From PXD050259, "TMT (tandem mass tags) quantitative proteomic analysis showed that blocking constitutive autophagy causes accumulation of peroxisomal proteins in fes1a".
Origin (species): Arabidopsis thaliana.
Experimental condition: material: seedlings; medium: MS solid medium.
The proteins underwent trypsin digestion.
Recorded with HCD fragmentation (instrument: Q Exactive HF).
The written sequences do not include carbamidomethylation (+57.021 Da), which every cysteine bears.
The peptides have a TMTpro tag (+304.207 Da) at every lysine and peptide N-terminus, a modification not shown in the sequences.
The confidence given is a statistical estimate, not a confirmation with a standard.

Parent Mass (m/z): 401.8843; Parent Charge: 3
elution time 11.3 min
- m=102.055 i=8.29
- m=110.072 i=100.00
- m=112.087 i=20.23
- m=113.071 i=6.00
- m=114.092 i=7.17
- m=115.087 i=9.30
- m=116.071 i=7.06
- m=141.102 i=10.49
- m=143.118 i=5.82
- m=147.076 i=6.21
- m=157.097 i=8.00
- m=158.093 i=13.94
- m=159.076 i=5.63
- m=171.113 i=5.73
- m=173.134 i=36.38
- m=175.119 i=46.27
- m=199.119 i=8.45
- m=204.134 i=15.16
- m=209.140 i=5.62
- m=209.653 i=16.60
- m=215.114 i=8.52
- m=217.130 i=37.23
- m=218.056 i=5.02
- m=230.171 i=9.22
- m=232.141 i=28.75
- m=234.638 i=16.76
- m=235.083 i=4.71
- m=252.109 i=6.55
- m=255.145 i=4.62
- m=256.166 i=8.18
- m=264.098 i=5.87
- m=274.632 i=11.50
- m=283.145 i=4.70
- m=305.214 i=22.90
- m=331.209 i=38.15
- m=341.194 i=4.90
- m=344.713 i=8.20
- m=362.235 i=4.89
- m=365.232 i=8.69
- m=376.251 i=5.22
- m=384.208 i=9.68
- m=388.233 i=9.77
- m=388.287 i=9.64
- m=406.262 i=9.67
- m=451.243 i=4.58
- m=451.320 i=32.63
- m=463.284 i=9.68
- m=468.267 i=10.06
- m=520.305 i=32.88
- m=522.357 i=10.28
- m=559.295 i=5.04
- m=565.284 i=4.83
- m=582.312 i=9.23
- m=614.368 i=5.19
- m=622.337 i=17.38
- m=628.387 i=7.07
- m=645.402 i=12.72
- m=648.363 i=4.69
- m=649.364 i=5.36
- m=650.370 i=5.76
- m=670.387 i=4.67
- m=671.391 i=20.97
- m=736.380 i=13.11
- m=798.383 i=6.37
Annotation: 175.12 [y1], 232.14 [y2], 331.21 [y3], 468.27 [y4], 234.64 [y4(2+)], 582.31 [y5], 798.38 [y7], 406.26 [b1], 622.34 [b3], 736.38 [b4], 158.09 [y1-17], 215.11 [y2-17], 451.24 [y4-17], 565.28 [y5-17], 283.15 [y5-17(2+)], 110.07 [H immonium], 112.09 [R-17 immonium], 305.21 [whole tag]
Candidate peptides:
  TTN(+0.98)NHVGR | 0.98
Formula: C43[13C]7H83N15[15N]2O17
Mass error: -1.5 ppm
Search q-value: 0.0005
Measured neutral mass: 1202.631 Da
Residues the ladder does not order: T2-N3